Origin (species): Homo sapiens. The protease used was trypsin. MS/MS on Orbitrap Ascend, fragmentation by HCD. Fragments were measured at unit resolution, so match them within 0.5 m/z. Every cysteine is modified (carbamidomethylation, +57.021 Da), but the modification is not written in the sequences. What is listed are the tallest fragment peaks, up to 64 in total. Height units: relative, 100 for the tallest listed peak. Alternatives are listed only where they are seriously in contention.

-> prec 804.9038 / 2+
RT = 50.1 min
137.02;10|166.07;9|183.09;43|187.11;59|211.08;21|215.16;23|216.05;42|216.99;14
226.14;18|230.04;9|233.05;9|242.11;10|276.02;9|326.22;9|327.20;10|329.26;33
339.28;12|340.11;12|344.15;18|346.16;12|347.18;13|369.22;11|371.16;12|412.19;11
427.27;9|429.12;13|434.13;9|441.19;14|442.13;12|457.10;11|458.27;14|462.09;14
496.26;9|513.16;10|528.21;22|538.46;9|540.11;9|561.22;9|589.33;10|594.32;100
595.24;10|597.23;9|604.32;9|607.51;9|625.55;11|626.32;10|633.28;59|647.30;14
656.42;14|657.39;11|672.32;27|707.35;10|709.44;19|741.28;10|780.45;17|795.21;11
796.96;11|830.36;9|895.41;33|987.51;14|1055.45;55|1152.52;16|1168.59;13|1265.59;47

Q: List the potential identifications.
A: TLEPICDADPSALAK(+8.01) (99%)

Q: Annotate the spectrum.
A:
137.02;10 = y(1)-18|166.07;9 = ?|183.09;43 = ?|187.11;59 = a(2)|211.08;21 = ?|215.16;23 = b(2)|216.05;42 = ?|216.99;14 = ?
226.14;18 = y(2)|230.04;9 = ?|233.05;9 = ?|242.11;10 = ?|276.02;9 = ?|326.22;9 = b(3)-18|327.20;10 = ?|329.26;33 = ?
339.28;12 = y(3)|340.11;12 = ?|344.15;18 = b(3)|346.16;12 = ?|347.18;13 = ?|369.22;11 = ?|371.16;12 = ?|412.19;11 = ?
427.27;9 = ?|429.12;13 = ?|434.13;9 = ?|441.19;14 = b(4)|442.13;12 = ?|457.10;11 = ?|458.27;14 = ?|462.09;14 = ?
496.26;9 = ?|513.16;10 = ?|528.21;22 = y(10)^2|538.46;9 = ?|540.11;9 = ?|561.22;9 = ?|589.33;10 = ?|594.32;100 = y(6)
595.24;10 = y(6)+i|597.23;9 = ?|604.32;9 = ?|607.51;9 = ?|625.55;11 = ?|626.32;10 = ?|633.28;59 = y(12)^2|647.30;14 = ?
656.42;14 = ?|657.39;11 = ?|672.32;27 = ?|707.35;10 = ?|709.44;19 = y(7)|741.28;10 = ?|780.45;17 = y(8)|795.21;11 = ?
796.96;11 = ?|830.36;9 = ?|895.41;33 = y(9)|987.51;14 = ?|1055.45;55 = y(10)|1152.52;16 = ?|1168.59;13 = y(11)|1265.59;47 = y(12)

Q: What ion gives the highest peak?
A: For m/z 594.32, the assignment is y(6): the last 6 residues (PSALAK), charge 1+.

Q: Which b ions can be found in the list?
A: b2, b3 and b4.